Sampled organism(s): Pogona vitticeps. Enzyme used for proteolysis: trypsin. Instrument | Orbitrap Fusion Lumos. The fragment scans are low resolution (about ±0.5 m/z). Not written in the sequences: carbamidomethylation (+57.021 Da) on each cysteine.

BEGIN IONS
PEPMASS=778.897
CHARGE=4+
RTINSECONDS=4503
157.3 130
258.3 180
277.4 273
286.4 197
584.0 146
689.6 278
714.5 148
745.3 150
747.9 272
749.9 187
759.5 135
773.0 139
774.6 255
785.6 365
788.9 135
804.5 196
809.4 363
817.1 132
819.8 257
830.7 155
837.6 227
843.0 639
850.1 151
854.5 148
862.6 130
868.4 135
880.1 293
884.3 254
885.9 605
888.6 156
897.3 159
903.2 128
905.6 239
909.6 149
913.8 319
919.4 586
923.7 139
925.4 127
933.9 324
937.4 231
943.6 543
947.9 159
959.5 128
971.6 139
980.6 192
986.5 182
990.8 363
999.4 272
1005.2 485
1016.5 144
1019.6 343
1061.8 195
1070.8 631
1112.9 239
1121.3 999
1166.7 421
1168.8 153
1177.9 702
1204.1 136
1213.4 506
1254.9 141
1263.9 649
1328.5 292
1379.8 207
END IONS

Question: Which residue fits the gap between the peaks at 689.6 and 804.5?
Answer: The difference is 114.9, which corresponds to aspartate (D), residue mass 115.0.

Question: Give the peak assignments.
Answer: 689.6 -> y6, 804.5 -> y7, 905.6 -> y8, 1019.6 -> y9, 1166.7 -> y10, 584.0 -> y10++, 1379.8 -> y12, 933.9 -> y16++, 990.8 -> y17++, 1070.8 -> y18++, 714.5 -> y18+++, 1121.3 -> y19++, 747.9 -> y19+++, 1177.9 -> y20++, 785.6 -> y20+++, 1213.4 -> y21++, 809.4 -> y21+++, 1263.9 -> y22++, 843.0 -> y22+++, 1328.5 -> y23++, 885.9 -> y23+++, 943.6 -> y25+++, 986.5 -> y26+++, 1005.2 -> y27+++, 157.3 -> b2, 286.4 -> b3, 759.5 -> b8, 1061.8 -> y18-H2O++, 1168.8 -> y20-H2O++, 1254.9 -> y22-H2O++, 854.5 -> b9-H2O, 258.3 -> a3, 774.6 -> precursor-H2O++++

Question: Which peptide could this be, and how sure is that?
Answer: VGEATETALTCLVEKMNVFNTDVRSLSK, probability 99%

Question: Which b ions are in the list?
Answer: b2, b3 and b8.

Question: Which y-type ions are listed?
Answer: y6, y7, y8, y9, y10, y12, y16, y17, y18, y19, y20, y21, y22, y23, y25, y26 and y27.